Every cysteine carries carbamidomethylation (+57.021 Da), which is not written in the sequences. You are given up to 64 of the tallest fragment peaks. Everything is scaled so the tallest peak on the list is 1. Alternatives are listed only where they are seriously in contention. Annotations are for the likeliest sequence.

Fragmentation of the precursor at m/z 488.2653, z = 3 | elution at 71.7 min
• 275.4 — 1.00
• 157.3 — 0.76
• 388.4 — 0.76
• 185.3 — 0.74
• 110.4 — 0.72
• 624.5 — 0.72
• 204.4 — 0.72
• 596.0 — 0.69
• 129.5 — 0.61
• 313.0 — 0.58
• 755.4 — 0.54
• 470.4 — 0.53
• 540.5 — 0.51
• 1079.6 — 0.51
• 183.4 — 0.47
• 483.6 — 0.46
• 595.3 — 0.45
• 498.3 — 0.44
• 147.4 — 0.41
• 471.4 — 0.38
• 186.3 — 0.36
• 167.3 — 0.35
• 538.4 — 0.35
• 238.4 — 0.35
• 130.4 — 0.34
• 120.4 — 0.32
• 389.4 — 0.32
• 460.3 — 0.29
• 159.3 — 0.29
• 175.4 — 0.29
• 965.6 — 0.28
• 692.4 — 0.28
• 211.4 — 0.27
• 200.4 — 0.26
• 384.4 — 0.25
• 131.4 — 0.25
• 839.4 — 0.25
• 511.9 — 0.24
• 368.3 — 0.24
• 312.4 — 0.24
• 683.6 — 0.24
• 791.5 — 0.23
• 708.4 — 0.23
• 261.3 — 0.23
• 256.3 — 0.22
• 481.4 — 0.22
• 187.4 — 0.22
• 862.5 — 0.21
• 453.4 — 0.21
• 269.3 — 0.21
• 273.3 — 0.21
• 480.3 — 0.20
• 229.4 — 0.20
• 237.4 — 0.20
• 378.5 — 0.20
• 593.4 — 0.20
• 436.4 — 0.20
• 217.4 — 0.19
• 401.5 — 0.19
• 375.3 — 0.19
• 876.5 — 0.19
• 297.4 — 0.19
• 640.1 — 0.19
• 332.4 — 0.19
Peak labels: y1 +K 147.4; y2 +G 204.4; y3 +A 275.4; y4 +I 388.4; y6 +HV 624.5; y6^2 313.0; y7 +M 755.4; y7^2 378.5; y9 +PL 965.6; y9^2 483.6; y10^2 +G 511.9; y11 +G 1079.6; y11^2 540.5; y13^2 +AQ 640.1; y14^2 +S 683.6; b2 +PS 185.3; b3 +A 256.3; b4 +Q 384.4; b6 +GG 498.3; b8 +PL 708.4; b9 +M 839.4; b11^2 +HV 538.4; b6-NH3 481.4; a2 157.3; b12^2 or b7 595.3; H immonium 110.4
Best match: PSAQGGPLMHVIAGK
Conf.: 99%
Elemental formula: C64H107N19O18S
Calculated monoisotopic mass: 1461.7762 Da
Share of listed intensity explained: 53%
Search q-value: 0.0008
Termini: one end was not made by the enzyme
Residues whose order the peaks leave open: P7-L8, H10-V11

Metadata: Biological source: Salmonella phage SPN3US. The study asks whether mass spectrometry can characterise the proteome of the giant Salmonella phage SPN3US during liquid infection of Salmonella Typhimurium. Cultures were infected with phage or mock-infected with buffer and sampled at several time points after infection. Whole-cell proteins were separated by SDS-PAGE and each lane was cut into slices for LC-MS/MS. Sample details: material: cells; medium: M9CA medium with glucose. Enzyme: trypsin. The instrument used was Orbitrap Fusion Lumos. Fragment masses are of low resolution, good to about 0.5 m/z.